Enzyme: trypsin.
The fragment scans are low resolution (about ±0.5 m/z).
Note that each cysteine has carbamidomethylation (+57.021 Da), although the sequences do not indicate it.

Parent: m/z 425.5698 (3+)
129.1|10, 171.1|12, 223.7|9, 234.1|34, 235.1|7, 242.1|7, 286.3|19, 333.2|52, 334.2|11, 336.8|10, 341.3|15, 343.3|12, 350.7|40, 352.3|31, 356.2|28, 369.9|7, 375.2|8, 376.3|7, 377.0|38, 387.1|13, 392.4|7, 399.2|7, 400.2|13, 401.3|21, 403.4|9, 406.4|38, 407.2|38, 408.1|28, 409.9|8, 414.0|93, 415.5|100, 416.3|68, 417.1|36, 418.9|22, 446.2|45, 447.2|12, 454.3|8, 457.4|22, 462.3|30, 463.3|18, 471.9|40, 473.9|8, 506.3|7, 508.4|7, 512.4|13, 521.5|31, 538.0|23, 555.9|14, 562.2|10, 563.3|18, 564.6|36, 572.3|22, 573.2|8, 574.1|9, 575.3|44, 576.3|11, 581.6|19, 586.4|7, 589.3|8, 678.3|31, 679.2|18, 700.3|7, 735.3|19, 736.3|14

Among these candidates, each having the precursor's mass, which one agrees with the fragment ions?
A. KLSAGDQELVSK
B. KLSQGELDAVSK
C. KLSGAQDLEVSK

Answer A: KLSAGDQELVSK. Match counts for b and y ions: 20 for A, 10 for B and 15 for C.

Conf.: 99%
Matched peaks: 129.1 is y1-H2O; 223.7 is y4^2; 234.1 is y2; 242.1 is b2; 333.2 is y3; 350.7 is b7^2; 352.3 is y6^2; 400.2 is b4; 409.9 is y7^2; 415.5 is b8^2; 446.2 is y4; 447.2 is y4 M+1; 471.9 is b9^2; 473.9 is y9^2; 508.4 is y10-H2O^2; 521.5 is b10^2; 555.9 is b11-H2O^2; 564.6 is b11^2; 572.3 is b6; 573.2 is b6 M+1; 574.1 is y11^2; 575.3 is y5; 576.3 is y5 M+1; 700.3 is b7